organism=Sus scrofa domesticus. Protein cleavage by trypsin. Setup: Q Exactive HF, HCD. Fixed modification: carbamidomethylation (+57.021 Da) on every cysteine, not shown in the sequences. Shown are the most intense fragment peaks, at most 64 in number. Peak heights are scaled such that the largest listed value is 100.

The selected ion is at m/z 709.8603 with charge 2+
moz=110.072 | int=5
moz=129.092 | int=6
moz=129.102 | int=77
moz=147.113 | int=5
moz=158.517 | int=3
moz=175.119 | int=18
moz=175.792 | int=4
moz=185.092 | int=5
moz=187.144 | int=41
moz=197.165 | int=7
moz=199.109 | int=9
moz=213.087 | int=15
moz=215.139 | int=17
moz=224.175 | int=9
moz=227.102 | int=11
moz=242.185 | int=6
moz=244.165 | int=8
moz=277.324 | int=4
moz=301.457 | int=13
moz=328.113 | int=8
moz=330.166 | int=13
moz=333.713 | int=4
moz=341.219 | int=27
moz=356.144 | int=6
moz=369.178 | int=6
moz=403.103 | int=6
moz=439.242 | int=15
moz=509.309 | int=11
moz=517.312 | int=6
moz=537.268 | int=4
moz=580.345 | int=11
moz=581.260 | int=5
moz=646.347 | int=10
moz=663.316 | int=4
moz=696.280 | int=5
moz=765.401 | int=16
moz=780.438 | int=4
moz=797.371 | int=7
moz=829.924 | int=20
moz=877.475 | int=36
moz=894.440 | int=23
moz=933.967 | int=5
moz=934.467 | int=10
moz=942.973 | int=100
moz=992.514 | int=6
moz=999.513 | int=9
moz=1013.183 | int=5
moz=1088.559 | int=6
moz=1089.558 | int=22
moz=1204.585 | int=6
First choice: TLDPDPAEAPAPPK
Estimated probability: 99%
Alternatives: nothing close
Molecular formula: C63H99N15O22; Precursor error: -2.0 ppm; Cleavages seen: 9 of 13; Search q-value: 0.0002; Order taken from the database: T1-L2, P6-E8, P10-A11
Ion assignments:
147.113: y1
244.165: y2
341.219: y3
509.309: y5
580.345: y6
877.475: y9
439.242: y9^2
992.514: y10
1089.558: y11
1204.585: y12
215.139: b2
330.166: b3
129.102: y1-18
187.144: a2
328.113: internal DPD
369.178: internal PAEA
537.268: internal PAEAPA
581.260: internal PDPAEA